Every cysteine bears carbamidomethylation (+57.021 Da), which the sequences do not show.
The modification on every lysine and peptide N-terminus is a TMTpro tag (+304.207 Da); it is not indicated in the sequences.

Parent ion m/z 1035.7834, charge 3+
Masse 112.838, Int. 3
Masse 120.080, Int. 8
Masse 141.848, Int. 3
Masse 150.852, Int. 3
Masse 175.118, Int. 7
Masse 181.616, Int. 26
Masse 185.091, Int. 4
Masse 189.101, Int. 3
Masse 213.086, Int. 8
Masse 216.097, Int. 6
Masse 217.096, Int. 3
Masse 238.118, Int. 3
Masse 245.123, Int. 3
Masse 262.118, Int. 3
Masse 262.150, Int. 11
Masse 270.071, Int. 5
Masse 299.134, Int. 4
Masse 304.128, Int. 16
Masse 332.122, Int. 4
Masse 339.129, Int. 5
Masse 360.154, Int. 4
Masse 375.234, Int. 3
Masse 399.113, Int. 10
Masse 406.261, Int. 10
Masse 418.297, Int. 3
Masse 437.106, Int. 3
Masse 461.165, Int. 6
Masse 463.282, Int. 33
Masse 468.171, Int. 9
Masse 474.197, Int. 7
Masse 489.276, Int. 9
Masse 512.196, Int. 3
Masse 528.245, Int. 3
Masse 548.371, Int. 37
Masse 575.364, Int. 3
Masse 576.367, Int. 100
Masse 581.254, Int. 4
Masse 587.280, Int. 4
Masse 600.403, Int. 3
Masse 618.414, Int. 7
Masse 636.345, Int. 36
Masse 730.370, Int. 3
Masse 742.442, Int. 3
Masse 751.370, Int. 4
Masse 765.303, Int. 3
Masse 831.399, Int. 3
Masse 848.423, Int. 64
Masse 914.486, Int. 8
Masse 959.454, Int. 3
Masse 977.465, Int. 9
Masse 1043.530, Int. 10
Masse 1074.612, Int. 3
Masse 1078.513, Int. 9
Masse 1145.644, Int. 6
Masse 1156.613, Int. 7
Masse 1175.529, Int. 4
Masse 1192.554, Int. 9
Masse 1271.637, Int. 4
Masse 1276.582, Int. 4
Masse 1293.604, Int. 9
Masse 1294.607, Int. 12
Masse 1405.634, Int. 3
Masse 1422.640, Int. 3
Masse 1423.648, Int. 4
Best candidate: TGIPS[Phospho]GDELDS[Phospho]FETNTEPDFNISR, probability 0.99
Modified residues: phosphorylation on S5 and phosphorylation on S11
Molecular formula: C120[13C]7H196N30[15N]2O54P2
Theoretical neutral mass: 3104.3225 Da
Precursor mass error: +1.9 ppm
Cleavages seen: 15 of 23
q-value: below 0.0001
Protein: Rho guanine nucleotide exchange factor 28 (ARHGEF28, Q8N1W1)
Position in protein: 509-532
Protein's organism: Homo sapiens
Labelled peaks: 576.367 is b3; 848.423 is y7; 548.371 is a3; 636.345 is y5; 463.282 is b2; 1294.607 is y11 M+1; 262.150 is y2; 1043.530 is b8-H3PO4; 406.261 is b1; 489.276 is y4; 1293.604 is y11; 977.465 is y8; 1192.554 is y10; 1078.513 is y9; 120.080 is F immonium; 914.486 is b7-H3PO4; 213.086 is int. PD; 474.197 is int. PDFN; 1156.613 is b9-H3PO4; 175.118 is y1; 216.097 is int. TN; 1276.582 is y11-NH3; 1423.648 is y12 M+1; 751.370 is y6; 587.280 is int. PDFNI; 185.091 is int. PD-CO; 1271.637 is b10-H3PO4; 1175.529 is y10-NH3; 360.154 is int. PDF; 831.399 is y7-NH3; 1422.640 is y12; 959.454 is y8-H2O; 245.123 is y2-NH3; 262.118 is int. FN; 742.442 is b5-H3PO4; 437.106 is int. PS[Phospho]GD; 375.234 is y3

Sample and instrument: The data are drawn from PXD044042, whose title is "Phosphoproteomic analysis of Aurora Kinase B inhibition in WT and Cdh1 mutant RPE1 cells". The sample comes from Homo sapiens. Urea lysis, reduction/alkylation, LysC/trypsin digestion, TMT16 labelling, pooling, Fe-NTA phosphopeptide enrichment, StageTip desalting; hrMS2 on Orbitrap Eclipse (flow-through fractionated by basic reverse phase for RTS-SPS-MS3). Sample details: strain: RPE1; material: cells; tmt mix: wild type and Cdh1 mutant, barasertib and untreated. The protease here was trypsin. Spectra from Orbitrap Eclipse, fragmentation method HCD.